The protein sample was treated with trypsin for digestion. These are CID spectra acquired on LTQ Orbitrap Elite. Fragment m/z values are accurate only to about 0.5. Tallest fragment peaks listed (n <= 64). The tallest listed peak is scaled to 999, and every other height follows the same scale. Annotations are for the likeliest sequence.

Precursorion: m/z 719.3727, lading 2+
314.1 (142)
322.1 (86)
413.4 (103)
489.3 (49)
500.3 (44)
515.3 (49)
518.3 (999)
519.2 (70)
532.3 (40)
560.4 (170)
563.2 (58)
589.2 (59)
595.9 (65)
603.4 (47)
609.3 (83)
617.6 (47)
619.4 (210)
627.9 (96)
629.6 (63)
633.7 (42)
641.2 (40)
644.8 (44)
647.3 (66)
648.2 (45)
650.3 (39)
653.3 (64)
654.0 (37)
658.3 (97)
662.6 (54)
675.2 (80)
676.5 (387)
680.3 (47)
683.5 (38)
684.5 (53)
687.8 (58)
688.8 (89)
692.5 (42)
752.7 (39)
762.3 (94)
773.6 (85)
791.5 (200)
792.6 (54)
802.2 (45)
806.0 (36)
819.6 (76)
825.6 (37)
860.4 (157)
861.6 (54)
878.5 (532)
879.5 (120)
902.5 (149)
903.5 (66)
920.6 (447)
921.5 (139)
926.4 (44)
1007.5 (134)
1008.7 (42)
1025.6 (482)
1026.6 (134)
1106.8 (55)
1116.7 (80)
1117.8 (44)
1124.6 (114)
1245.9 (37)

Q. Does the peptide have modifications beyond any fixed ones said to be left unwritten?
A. None.

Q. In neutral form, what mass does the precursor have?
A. Multiplying (m/z − 1.00728) by 2 gives a neutral mass of 1436.731 Da.

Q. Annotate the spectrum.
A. 322.1 (y(2)), 518.3 (y(4)), 619.4 (y(5)), 676.5 (y(6)), 791.5 (y(7)), 878.5 (y(8)), 1025.6 (y(9)), 1124.6 (y(10)), 413.4 (b(4)), 560.4 (b(5)), 647.3 (b(6)), 762.3 (b(7)), 920.6 (b(9)), 1116.7 (b(11)), 860.4 (y(8)-18), 1007.5 (y(9)-18), 902.5 (b(9)-18), 519.2 (y(4) isotope), 792.6 (y(7) isotope), 861.6 (y(8)-18 isotope), 879.5 (y(8) isotope), 903.5 (b(9)-18 isotope), 921.5 (b(9) isotope), 1008.7 (y(9)-18 isotope), 1026.6 (y(9) isotope), 1117.8 (b(11) isotope)

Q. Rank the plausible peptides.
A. AIEVFSDGTPVFR (99%)

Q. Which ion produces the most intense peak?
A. The signal at m/z 518.3 is annotated y(4): the last 4 residues (PVFR), charge 1+.

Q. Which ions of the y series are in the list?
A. y2, y4, y5, y6, y7, y8, y9 and y10.